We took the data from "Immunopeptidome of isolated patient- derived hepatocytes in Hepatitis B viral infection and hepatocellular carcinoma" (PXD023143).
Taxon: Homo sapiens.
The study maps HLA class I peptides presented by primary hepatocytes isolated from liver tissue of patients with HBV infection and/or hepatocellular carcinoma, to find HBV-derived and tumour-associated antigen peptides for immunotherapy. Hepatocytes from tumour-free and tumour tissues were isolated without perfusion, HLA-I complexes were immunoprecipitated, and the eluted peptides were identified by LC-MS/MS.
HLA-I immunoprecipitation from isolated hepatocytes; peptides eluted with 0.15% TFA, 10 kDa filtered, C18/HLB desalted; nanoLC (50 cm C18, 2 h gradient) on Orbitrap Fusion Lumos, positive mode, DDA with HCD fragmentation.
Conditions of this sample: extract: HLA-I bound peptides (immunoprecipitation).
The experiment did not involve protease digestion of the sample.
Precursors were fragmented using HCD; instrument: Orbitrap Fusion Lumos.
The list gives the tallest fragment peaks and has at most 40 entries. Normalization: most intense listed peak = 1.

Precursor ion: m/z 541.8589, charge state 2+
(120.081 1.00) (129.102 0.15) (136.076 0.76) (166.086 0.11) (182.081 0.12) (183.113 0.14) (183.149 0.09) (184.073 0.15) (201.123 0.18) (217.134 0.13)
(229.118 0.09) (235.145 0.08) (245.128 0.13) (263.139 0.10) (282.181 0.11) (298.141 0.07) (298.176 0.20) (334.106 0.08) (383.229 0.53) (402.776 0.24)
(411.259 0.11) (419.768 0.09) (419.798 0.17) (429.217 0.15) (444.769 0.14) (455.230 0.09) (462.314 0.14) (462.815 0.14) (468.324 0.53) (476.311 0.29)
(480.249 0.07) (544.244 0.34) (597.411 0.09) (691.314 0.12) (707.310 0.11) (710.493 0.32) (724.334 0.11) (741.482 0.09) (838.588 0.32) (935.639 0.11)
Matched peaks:
mz,ion
597.411,y5
710.493,y6 +L
838.588,y7 +K
419.798,y7(2+)
935.639,y8 +P
468.324,y8(2+)
245.128,b2 +FP
741.482,b6
419.768,b7(2+) +P
476.311,b8(2+) +I
235.145,b4-NH3(2+)
411.259,b7-NH3(2+)
217.134,a2
120.081,immonium F
Possible peptides:
1) FPKLRVPIL, probability 0.99
Mods: none | Theoretical neutral mass: 1081.7012 Da | Precursor mass error: +1.9 ppm | Matched intensity: 43% | Bond coverage: 7 of 8 | Protein match: Lymphocyte cytosolic protein 2 (LCP2, Q13094) | Residues: 57-65 | Taxon: Homo sapiens | Neutral mass: 1081.703 Da | Residues whose order the peaks leave open: R5-V6